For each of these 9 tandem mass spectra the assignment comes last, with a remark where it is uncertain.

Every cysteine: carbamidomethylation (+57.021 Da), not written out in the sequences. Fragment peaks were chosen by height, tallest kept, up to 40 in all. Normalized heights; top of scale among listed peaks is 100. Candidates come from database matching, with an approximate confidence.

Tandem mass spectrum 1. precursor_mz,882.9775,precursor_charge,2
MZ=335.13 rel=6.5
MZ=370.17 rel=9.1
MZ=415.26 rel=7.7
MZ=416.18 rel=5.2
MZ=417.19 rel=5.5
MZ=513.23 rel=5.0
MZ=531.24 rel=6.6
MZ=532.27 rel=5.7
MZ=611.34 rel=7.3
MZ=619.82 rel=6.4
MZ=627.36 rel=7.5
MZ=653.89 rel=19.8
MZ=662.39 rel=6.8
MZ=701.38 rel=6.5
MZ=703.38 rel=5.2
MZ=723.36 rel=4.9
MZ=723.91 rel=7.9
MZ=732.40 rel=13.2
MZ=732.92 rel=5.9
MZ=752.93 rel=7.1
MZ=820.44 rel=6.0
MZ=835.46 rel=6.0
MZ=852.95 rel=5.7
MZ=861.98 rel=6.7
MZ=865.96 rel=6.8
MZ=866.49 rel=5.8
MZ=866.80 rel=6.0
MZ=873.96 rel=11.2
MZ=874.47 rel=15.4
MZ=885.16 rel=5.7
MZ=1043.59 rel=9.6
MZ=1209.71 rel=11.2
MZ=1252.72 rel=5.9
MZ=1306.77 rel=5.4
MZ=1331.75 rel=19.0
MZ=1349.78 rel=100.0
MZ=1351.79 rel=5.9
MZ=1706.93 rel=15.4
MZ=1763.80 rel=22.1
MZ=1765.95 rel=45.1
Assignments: y3 (415.26); b4 (416.18); b5 (513.23); b7 (723.36); y12++ (732.40); precursor-NH3++ (874.47); y10 (1252.72); y11-H2O (1331.75); y11 (1349.78)
Sequence: EATNPPIIQEEKPK[Carbamyl]K
Estimated probability: 0.25
Other contenders: EATNPPIIQEEKPKK[Carbamyl] [0.10]
Localization is not certain.

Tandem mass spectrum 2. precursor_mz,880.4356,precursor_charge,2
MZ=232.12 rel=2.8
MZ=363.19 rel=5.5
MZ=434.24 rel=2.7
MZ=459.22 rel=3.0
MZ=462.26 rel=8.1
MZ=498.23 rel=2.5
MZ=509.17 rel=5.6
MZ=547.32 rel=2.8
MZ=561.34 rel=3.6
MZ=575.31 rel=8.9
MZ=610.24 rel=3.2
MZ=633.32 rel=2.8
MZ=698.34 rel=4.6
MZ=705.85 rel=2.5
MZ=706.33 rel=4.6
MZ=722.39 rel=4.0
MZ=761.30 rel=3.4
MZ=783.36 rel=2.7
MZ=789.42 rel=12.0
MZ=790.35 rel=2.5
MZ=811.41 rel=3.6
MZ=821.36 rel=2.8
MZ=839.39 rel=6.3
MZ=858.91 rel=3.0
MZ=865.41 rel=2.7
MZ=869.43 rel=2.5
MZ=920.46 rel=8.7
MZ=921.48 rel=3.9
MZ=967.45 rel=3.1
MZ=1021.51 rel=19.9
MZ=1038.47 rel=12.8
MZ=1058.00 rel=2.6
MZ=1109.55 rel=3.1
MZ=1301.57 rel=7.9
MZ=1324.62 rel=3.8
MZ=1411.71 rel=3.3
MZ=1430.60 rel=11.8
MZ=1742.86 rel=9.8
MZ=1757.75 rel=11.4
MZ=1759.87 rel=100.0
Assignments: a5 (547.32); b5 (575.31); b6 (722.39); y8-H2O (821.36); y8 (839.39); b8 (921.48); y9 (967.45); y10 (1038.47); b12-H2O (1324.62); precursor (1759.87)
Sequence: KFN[Deamidated]ALFAQGNYSEAAK
Estimated probability: 0.75
Other contenders: n/a

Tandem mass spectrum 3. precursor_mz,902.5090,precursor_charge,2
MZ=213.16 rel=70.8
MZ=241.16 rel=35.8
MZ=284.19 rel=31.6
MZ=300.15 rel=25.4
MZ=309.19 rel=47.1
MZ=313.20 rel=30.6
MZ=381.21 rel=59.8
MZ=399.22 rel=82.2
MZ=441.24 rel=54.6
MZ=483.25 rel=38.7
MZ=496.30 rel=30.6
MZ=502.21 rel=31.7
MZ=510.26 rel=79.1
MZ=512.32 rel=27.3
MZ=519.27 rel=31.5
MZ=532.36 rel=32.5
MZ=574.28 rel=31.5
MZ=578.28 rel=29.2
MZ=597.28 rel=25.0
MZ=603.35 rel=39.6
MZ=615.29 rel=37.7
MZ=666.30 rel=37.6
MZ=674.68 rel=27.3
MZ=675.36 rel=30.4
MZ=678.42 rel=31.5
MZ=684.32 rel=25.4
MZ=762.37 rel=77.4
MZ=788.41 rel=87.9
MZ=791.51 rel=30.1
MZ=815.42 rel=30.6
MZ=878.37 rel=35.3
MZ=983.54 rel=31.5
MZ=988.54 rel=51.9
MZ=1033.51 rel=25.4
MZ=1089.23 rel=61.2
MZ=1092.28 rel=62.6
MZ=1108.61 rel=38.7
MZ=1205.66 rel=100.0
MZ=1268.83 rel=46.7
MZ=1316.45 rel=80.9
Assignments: a2 (213.16); b2 (241.16); b4-H2O (381.21); b4 (399.22); b5 (512.32); y11++ (603.35); y6 (678.42); y7 (791.51); y10 (1108.61); y11 (1205.66)
Sequence: [Delta:H(2)C(2)]-TLASLSPETSLFIIASK
Estimated probability: 0.40
Other contenders: n/a

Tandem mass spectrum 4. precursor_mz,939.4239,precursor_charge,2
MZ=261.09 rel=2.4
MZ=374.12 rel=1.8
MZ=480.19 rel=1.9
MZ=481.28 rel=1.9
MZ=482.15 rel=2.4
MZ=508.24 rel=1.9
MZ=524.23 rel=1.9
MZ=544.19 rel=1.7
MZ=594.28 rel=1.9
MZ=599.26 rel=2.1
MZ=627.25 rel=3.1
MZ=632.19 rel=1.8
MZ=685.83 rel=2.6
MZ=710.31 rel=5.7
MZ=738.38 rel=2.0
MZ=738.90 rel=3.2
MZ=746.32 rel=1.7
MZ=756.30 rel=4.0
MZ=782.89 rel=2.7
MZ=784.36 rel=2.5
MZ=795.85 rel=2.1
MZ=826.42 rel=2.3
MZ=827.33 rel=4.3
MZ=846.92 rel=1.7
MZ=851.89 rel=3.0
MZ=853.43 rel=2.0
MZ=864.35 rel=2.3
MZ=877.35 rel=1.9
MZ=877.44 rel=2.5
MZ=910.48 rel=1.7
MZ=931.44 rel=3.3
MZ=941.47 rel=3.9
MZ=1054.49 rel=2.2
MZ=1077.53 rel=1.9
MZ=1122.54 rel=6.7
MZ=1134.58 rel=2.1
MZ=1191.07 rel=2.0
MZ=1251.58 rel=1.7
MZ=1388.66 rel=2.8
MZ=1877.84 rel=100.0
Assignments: a6 (599.26); b6 (627.25); y12-H2O++ (685.83); y6 (710.31); b7 (756.30); y14++ (795.85); b8 (827.33); y15-NH3++ (851.89); y10 (1122.54); y11 (1251.58); y12 (1388.66)
Sequence: ASEMAHEAVELTSSEMR
Estimated probability: 0.90
Other contenders: n/a
PTMs: none | Elemental formula: C75H124N22O30S2 | Precursor error: +2.0 ppm | Intensity explained: 19% | Bond coverage: 6 of 16

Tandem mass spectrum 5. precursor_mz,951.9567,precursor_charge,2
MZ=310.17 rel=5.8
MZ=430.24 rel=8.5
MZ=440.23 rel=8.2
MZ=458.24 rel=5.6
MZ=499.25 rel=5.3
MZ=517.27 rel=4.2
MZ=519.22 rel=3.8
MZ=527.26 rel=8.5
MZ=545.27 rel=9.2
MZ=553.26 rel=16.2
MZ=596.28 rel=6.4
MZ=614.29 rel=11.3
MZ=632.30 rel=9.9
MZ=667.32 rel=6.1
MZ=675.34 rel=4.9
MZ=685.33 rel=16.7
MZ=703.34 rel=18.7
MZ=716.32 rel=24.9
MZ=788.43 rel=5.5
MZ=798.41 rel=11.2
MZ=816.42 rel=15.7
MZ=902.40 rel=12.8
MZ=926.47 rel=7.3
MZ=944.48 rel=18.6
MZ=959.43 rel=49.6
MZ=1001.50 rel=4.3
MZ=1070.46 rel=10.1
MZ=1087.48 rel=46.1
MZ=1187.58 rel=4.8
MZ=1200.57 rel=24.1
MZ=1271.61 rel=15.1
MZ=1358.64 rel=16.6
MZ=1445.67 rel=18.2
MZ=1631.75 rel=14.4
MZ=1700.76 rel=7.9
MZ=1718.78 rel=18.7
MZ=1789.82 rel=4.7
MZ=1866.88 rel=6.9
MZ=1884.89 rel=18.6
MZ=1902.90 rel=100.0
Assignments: y2 (310.17); a4 (430.24); b4-H2O (440.23); b4 (458.24); b5-H2O (527.26); b5 (545.27); y4 (553.26); b6-H2O (614.29); b6 (632.30); a7 (675.34); b7-H2O (685.33); b7 (703.34); y5 (716.32); a8 (788.43); b8-H2O (798.41); b8 (816.42); y6 (902.40); b9-H2O (926.47); b9 (944.48); y7 (959.43); b10 (1001.50); y8-NH3 (1070.46); y8 (1087.48); b11 (1187.58); y9 (1200.57); y10 (1271.61); y11 (1358.64); y12 (1445.67); y13 (1631.75); y14-H2O (1700.76); y14 (1718.78); y15 (1789.82); precursor (1902.90)
Sequence: LASWSSAIQGWYNEYK
Estimated probability: 0.99
Other contenders: n/a
PTMs: none | Elemental formula: C89H123N21O26 | Precursor error: +2.1 ppm | Intensity explained: 92% | Bond coverage: 13 of 15

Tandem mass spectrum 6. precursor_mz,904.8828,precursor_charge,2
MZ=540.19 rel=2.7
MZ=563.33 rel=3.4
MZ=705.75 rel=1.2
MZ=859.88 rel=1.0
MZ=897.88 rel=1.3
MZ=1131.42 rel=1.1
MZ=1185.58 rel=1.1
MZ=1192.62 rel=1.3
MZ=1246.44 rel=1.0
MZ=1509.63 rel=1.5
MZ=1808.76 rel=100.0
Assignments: b5 (540.19); y4 (563.33); b10 (1131.42); b11 (1246.44); precursor (1808.76)
Sequence: TAESEMCATQDFQLR with a sodium ion in place of a proton (+21.982 Da) (unlocalised)
Estimated probability: 0.40
Other contenders: n/a

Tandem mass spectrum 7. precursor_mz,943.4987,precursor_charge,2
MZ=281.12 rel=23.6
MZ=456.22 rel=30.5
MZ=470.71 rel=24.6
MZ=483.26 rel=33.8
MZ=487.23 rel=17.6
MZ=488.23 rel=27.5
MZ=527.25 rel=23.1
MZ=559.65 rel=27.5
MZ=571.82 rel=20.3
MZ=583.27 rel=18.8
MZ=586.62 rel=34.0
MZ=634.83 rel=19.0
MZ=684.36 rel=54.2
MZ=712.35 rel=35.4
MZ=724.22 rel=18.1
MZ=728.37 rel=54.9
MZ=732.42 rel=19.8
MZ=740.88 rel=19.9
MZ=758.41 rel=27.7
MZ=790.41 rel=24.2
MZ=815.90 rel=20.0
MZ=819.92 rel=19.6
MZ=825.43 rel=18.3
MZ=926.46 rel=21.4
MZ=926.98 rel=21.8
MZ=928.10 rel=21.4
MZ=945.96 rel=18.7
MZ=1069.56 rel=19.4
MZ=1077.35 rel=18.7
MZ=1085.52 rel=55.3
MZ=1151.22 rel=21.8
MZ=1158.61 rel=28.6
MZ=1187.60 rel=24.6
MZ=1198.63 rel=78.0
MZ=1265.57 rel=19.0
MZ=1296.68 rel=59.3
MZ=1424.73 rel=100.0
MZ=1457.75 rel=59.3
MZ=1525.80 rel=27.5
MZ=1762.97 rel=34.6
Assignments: b5 (487.23); b7 (728.37); b8 (825.43); y12 (1158.61); b12 (1296.68); b14 (1424.73)
Sequence: VAMANIQPQMLVAGATSIA
Estimated probability: 0.75
Other contenders: n/a

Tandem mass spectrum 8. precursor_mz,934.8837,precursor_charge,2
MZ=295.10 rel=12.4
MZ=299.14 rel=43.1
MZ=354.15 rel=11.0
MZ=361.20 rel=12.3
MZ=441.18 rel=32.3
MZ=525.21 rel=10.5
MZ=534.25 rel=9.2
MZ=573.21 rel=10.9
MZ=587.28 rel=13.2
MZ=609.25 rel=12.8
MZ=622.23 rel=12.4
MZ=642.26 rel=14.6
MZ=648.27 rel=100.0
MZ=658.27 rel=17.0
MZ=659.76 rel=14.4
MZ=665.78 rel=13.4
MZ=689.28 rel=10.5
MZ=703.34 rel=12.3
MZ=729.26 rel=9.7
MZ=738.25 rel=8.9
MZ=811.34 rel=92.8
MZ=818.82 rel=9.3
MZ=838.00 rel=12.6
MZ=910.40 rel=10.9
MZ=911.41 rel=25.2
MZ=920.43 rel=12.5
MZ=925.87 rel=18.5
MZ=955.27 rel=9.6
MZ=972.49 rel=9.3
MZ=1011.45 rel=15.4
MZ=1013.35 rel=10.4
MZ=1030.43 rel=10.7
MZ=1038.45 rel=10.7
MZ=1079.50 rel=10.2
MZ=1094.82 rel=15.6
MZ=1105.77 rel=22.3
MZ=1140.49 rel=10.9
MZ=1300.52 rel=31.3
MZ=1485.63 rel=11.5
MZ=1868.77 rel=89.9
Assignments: a2 (299.14); y2 (361.20); b4 (441.18); y10-NH3++ (642.26); y5 (648.27); b6 (729.26); y6 (811.34); y7 (910.40); precursor-H2O++ (925.87); y8 (1011.45); y9 (1140.49); y10 (1300.52); y12 (1485.63)
Sequence: YYGGQCETVYN[Deamidated]GDWR
Estimated probability: 0.95
Other contenders: n/a
PTMs: deamidation on N11 | Elemental formula: C82H109N21O28S | Precursor error: +3.0 ppm | Intensity explained: 49% | Bond coverage: 9 of 14

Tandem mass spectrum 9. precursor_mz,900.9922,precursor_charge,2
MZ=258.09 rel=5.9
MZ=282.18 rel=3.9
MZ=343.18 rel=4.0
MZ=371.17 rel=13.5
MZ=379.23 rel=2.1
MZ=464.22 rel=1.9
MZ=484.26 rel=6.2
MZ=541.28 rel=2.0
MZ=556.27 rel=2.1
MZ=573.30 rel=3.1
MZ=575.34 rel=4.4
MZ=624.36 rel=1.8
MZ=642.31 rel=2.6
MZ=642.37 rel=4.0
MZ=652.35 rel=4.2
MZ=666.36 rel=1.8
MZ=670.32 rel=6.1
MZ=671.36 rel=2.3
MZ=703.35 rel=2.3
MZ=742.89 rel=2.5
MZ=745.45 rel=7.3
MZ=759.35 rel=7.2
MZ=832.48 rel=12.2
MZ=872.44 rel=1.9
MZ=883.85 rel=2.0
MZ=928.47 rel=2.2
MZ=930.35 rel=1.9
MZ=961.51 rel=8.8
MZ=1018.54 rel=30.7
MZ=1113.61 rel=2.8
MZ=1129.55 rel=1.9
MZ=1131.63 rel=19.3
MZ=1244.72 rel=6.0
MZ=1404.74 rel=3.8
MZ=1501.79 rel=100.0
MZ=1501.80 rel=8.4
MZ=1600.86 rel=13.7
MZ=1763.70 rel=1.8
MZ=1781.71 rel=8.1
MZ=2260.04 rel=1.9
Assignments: b3-H2O (282.18); b4-H2O (379.23); internal-PCILG (541.28); y5 (575.34); b6-H2O (652.35); y14-NH3++ (742.89); y7 (745.45); y8 (832.48); y9 (961.51); y10 (1018.54); y11-H2O (1113.61); y11 (1131.63); y12 (1244.72); y13 (1404.74); y14 (1501.79); y15 (1600.86)
Sequence: LSVPCILGESGISDIIK
Estimated probability: 0.99
Other contenders: n/a
PTMs: only the fixed ones | Elemental formula: C79H137N19O26S | Precursor error: -0.2 ppm | Intensity explained: 70% | Bond coverage: 10 of 16

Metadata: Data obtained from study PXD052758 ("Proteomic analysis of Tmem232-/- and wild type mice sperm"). Material from Mus musculus was analysed. Sperm lysed in 8 M urea with protease inhibitors, sonicated, BCA-quantified, trypsin-digested, TMT-labelled; UPLC coupled to timsTOF Pro; MaxQuant search against UniProt mouse. The proteins had been digested by trypsin. Note that the instrument was timsTOF Pro. Fragment m/z values are singly charged equivalents where a charge could be assigned, and as recorded otherwise.